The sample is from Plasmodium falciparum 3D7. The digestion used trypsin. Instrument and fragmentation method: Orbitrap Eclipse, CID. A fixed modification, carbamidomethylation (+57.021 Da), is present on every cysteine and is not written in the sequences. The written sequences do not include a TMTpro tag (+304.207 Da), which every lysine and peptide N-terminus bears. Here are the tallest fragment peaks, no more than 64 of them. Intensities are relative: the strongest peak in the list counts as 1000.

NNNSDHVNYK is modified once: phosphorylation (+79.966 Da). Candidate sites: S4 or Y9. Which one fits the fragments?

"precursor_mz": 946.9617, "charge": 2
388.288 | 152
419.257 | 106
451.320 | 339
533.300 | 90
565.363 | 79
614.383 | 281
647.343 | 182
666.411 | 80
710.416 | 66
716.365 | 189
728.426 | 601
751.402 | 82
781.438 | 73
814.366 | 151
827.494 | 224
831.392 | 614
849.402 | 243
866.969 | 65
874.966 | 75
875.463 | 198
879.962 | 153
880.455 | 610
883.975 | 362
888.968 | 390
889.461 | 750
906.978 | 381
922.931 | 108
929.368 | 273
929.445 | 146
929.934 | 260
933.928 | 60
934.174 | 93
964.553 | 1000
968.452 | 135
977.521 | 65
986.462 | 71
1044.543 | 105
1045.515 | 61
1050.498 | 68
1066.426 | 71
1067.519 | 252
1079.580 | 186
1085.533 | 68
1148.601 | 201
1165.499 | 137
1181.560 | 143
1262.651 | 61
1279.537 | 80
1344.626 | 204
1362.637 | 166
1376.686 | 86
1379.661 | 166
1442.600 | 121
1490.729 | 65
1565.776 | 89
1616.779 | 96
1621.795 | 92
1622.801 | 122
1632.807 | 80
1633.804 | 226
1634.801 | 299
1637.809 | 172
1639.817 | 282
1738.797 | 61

The peptide is NNNS(+79.97)DHVNYK, with the modification on S4. Evidence: y_2 at 614.383, y_3 at 728.426 and y_5 at 964.553. Fits S4. Does not fit Y9.

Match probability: 99%
Peak annotations: {"964.553": "y_5", "831.392": "b_5-98", "728.426": "y_3", "451.320": "y_1", "614.383": "y_2", "929.368": "b_5", "1067.519": "b_7-98", "827.494": "y_4", "1344.626": "b_9-98", "1148.601": "y_7-98", "716.365": "b_4-98", "1079.580": "y_6", "647.343": "b_3", "1181.560": "b_8-98", "1165.499": "b_7", "968.452": "b_6-98", "1442.600": "b_9", "419.257": "b_1", "533.300": "b_2", "1376.686": "y_9-98", "1279.537": "b_8", "1066.426": "b_6", "710.416": "y_3-18", "1262.651": "y_8-98"}